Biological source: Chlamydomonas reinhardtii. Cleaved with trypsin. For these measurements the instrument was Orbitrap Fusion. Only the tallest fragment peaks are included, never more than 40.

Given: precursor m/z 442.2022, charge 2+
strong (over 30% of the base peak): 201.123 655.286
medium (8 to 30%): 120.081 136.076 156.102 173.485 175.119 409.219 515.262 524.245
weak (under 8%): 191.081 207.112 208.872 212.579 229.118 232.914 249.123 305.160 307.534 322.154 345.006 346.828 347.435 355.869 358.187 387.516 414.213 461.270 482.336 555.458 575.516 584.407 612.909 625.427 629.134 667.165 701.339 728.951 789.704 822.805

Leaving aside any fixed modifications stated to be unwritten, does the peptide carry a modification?
No modifications to list.

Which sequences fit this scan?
{"DIMDSFR": "99%"}

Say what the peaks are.
120.081 immonium F; 175.119 y1; 201.123 a2; 229.118 b2; 305.160 y2-NH3; 409.219 y3; 524.245 y4; 655.286 y5

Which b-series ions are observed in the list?
b2.

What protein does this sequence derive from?
PsbP C-terminal domain-containing protein (CHLRE_08g362900v5, A0A2K3DGM6), residues 253 to 259.

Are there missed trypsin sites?
No missed cleavages.